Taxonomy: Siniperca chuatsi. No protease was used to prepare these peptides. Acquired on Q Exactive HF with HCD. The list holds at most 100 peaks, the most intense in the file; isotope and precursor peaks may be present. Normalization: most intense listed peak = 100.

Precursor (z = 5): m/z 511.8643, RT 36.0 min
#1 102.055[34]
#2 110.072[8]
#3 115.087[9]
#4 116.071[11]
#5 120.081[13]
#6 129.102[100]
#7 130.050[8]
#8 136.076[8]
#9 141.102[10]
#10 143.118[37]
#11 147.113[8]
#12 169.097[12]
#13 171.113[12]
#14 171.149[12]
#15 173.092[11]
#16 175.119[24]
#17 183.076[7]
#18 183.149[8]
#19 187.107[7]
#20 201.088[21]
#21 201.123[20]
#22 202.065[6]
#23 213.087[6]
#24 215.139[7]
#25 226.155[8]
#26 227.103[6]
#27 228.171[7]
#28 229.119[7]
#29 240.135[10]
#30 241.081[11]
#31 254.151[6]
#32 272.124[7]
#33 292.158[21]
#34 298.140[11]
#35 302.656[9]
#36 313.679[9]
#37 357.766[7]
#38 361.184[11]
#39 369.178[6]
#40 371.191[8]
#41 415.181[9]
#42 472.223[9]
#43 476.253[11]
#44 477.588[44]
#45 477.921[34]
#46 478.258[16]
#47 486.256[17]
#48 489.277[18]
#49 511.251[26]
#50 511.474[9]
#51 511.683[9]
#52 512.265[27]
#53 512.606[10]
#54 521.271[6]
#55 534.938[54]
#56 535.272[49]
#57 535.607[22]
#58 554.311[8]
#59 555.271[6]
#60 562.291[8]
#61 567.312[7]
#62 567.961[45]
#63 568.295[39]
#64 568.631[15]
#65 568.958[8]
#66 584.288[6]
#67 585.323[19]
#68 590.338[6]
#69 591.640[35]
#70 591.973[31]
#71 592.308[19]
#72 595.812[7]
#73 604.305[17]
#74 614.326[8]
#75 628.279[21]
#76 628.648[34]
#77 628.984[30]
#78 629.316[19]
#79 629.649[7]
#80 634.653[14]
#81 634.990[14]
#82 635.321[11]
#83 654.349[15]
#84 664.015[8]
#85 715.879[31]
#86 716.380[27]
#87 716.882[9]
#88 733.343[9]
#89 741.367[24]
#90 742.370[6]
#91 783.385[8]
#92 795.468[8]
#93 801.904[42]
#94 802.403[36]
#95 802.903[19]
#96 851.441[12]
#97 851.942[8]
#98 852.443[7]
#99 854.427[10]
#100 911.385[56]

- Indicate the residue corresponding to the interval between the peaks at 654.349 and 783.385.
  The step is 129.036; glutamate (E) has residue mass 129.043 and matches it.

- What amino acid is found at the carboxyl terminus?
  Arginine, R.

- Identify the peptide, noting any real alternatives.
  VKEEPAEAVGDWRKNIEDKADR - near certain, 99%

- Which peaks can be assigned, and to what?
  175.119 = y1 | 361.184 = y3 | 489.277 = y4 | 604.305 = y5 | 302.656 = y5++ | 733.343 = y6 | 715.879 = y11++ | 477.588 = y11+++ | 801.904 = y13++ | 534.938 = y13+++ | 851.441 = y14++ | 567.961 = y14+++ | 591.640 = y15+++ | 634.653 = y16+++ | 228.171 = b2 | 486.256 = b4 | 292.158 = b5++ | 654.349 = b6 | 783.385 = b7 | 854.427 = b8 | 472.223 = y8-NH3++ | 614.326 = y10-NH3++ | 272.124 = int. AEA | 298.140 = int. EPA | 369.178 = int. PAEA | 371.191 = int. AEAV | 585.323 = int. WRKN | 102.055 = immonium E | 477.921 = y11+++ 13C | 478.258 = y11+++ 13C2 | 535.272 = y13+++ 13C | 535.607 = y13+++ 13C2 | 568.295 = y14+++ 13C | 568.631 = y14+++ 13C2 | 591.973 = y15+++ 13C | 592.308 = y15+++ 13C2 | 634.990 = y16+++ 13C | 635.321 = y16+++ 13C2 | 716.380 = y11++ 13C | 716.882 = y11++ 13C2 | 802.403 = y13++ 13C | 802.903 = y13++ 13C2 | 851.942 = y14++ 13C | 852.443 = y14++ 13C2

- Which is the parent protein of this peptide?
  Troponin I (B9VJM2), residues 143 to 164.

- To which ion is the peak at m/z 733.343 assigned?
  m/z 733.343 is y6: the last 6 residues (EDKADR), charge 1+.

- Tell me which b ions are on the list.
  b2, b4, b5, b6, b7 and b8.